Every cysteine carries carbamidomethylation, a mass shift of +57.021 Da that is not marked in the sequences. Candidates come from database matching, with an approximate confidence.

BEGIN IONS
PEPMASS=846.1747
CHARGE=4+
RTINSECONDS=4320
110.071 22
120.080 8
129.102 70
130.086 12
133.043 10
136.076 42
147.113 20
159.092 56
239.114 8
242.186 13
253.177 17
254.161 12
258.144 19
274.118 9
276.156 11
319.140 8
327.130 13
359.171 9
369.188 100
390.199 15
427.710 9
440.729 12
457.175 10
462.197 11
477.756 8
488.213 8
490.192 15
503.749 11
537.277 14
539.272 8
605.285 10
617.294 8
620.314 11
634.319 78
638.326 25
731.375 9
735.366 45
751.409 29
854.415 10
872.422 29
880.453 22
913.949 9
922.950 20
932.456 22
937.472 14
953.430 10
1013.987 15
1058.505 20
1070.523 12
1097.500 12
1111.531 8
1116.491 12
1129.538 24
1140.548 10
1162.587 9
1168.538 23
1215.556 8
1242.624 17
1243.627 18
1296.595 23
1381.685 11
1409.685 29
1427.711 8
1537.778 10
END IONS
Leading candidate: RPDPATIEGCAQLKPNN[Deamidated]YLLAWHTPFNEK - 60%; else RPDPATIEGCAQLKPN[Deamidated]NYLLAWHTPFNEK - 40%
Taxon: Homo sapiens
Peak labels for the first candidate: 369.188 [b3] | 634.319 [y5] | 129.102 [y1-H2O] | 159.092 [W immonium] | 735.366 [y6] | 136.076 [Y immonium] | 1409.685 [b13] | 751.409 [b7] | 872.422 [y7] | 638.326 [b6] | 1129.538 [y9] | 1296.595 [b12] | 1168.538 [b11] | 880.453 [b8] | 932.456 [b17²⁺] | 110.071 [H immonium] | 1058.505 [y8] | 147.113 [y1] | 922.950 [y15²⁺] | 258.144 [y2-H2O] | 1243.627 [y10 M+1] | 1242.624 [y10] | 1013.987 [b18²⁺] | 390.199 [y3] | 490.192 [int PNN[Deamidated]Y] | 537.277 [b5] | 937.472 [b9] | 327.130 [int PNN[Deamidated]] | 242.186 [int LK] | 1097.500 [b10] | 254.161 [b2] | 1070.523 [b19²⁺] | 440.729 [b8²⁺] | 130.086 [y1-NH3] | 1381.685 [a13] | 276.156 [y2] | 620.314 [b6-H2O] | 854.415 [y7-H2O] | 1140.548 [a11] | 133.043 [C(cam) immonium] | 1537.778 [b14] | 427.710 [y7-H2O²⁺] | 913.949 [y15-H2O²⁺] | 1162.587 [b21²⁺] | 359.171 [int PFN] | 239.114 [int HT] | 617.294 [y5-NH3] | 120.080 [F immonium] | 1111.531 [y9-H2O] | 488.213 [int PFNE]

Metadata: Derived from Homo sapiens. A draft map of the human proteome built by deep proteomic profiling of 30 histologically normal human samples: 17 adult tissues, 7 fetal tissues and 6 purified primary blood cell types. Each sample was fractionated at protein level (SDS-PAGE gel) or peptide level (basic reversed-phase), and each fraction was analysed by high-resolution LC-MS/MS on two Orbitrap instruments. Proteolysis: trypsin. Fragmentation: HCD.